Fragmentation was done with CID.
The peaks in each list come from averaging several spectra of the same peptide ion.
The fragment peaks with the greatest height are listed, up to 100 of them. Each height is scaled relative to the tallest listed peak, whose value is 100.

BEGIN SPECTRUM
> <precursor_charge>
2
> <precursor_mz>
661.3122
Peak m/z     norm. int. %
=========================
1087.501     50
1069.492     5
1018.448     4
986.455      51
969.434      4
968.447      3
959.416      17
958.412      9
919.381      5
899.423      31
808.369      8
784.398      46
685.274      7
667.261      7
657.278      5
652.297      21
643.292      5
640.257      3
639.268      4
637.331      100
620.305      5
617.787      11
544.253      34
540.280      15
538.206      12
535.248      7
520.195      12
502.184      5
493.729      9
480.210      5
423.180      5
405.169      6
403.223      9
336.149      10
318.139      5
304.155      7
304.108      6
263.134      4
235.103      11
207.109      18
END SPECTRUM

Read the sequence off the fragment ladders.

Neutral mass 1320.610 Da (precursor m/z 661.3122, 2+).

Reading from the C-terminal end, the y series starts at water plus a proton (19.018):
y2 304.155: +285.137 = a gap that may be E + R, or V + W (this step gives no order)
y3 403.223: +99.068 = V
y4 540.280: +137.057 = H
y5 637.331: +97.051 = P
y6 784.398: +147.067 = F
y7 899.423: +115.025 = D
y8 986.455: +87.032 = S
y9 1087.501: +101.046 = T
Delta (MH+ - last y): 234.12 = a gap that may be A + Y, or F + S, or H + P (this step gives no order)

b series from the N-terminal end, starting value H+ (1.007):
b2 235.103: +234.096 = a gap that may be A + Y, or F + S, or H + P (this step gives no order)
b3 336.149: +101.046 = T
b4 423.180: +87.031 = S
b5 538.206: +115.026 = D
b6 685.274: +147.068 = F
b8 919.381: +234.107 = a gap that may be A + Y, or F + S, or H + P (this step gives no order)
b9 1018.448: +99.067 = V
Remaining mass between the last b ion and MH+ - H2O: 285.16 = a gap that may be E + R, or V + W (this step gives no order)

What the steps support is <234.096>TSDFPHV<285.137>; they leave the rest open.

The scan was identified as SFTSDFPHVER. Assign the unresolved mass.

Gap 234.096 -> SF (234.100)
Gap 285.137 -> ER (285.144)
The peptide's calculated mass is 1320.610 Da.

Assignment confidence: 99%
Labelled peaks:
y5 637.331
y8 986.455
y9 1087.501
y6 784.398
y9²⁺ 544.253
y7 899.423
p-H2O²⁺ 652.297
a2 207.109
y4 540.280
b5 538.206
b5-H2O 520.195
b2 235.103
y10²⁺ 617.787
b3 336.149
y8²⁺ 493.729
y3 403.223
b6 685.274
b6-H2O 667.261
y9-H2O²⁺ 535.248
y2 304.155
int(TSD) 304.108
b4-H2O 405.169
a6 657.278
b8 919.381
y5-NH3 620.305
b3-H2O 318.139
y9-H2O 1069.492
b4 423.180
b9 1018.448
y8-NH3 969.434
y8-H2O 968.447